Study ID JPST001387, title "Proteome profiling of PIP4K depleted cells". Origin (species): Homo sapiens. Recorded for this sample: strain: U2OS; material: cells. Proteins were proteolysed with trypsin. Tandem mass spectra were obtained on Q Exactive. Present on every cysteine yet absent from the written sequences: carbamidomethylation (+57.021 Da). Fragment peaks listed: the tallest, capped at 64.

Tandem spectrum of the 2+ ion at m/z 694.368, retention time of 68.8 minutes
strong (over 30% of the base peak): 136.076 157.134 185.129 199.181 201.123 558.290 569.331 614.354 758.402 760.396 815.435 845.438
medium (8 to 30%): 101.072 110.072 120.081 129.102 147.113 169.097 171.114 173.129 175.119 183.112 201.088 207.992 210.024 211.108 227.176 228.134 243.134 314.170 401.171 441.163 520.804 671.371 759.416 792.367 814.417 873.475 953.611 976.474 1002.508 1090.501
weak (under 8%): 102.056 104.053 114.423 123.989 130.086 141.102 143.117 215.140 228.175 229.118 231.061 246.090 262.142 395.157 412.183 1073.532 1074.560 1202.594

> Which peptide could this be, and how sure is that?
ALINMSSLPAQDK (firm)

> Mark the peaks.
mz,ion
558.29,y5
185.13,b2
157.13,a2
845.44,y8
758.40,y7
129.10,y1-H2O
976.47,y9
147.11,y1
671.37,y6
101.07,Imm-Q
130.09,y1-NH3
412.18,internal-PAQD
104.05,Imm-M
262.14,y2